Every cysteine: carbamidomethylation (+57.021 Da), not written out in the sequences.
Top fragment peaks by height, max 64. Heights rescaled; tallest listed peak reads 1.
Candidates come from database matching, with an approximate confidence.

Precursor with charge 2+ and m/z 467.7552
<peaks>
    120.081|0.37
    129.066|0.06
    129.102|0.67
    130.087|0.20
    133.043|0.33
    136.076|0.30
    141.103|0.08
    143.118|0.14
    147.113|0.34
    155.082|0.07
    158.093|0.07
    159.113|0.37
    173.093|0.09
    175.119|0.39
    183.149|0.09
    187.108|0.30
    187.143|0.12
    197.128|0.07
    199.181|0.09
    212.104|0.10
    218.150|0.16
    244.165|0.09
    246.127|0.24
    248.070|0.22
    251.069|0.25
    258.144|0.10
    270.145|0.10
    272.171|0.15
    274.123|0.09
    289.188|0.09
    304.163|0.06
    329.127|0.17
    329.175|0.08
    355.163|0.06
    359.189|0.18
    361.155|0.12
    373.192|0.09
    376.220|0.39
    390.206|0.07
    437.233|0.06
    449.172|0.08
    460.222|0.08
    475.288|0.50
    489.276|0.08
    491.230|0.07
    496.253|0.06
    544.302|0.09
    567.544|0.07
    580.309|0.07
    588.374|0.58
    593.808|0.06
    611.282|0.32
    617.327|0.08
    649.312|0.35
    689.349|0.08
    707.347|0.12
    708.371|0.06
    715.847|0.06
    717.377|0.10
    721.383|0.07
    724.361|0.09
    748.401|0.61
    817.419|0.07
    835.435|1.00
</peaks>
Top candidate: VSCIVSAAK (0.99)
PTMs: only the fixed ones
Calculated mass: 933.4954 Da
Explained intensity: 59%
Bonds covered: 8 of 8
Protein's organism: Homo sapiens
Precursor neutral mass: 933.496 Da
Stretches of unproven order: none
Annotated peaks: {"y1-18": 129.102, "y1-17": 130.087, "Imm-C(cam)": 133.043, "y1": 147.113, "a2": 159.113, "b2": 187.108, "y2": 218.150, "int. CI-28": 246.127, "int. SC": 248.070, "int. VSA": 258.144, "int. CI": 274.123, "y3": 289.188, "b3-18": 329.127, "y4-17": 359.189, "int. SCI": 361.155, "int. CIV": 373.192, "y4": 376.220, "b4": 460.222, "y5": 475.288, "y6": 588.374, "y7": 748.401, "y8-18": 817.419, "y8": 835.435}
Likely co-fragmented peptide: GGPLDGTYR, 2+, precursor 468.23. Ions: y1 175.119, b3 212.104, y4 496.253, y5 611.282, y6 724.361

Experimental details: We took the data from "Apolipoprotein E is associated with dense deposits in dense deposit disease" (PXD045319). The sample comes from Homo sapiens. Recorded for this sample: material: laser-microdissected glomeruli (FFPE kidney biopsy). Proteolytic enzyme: trypsin.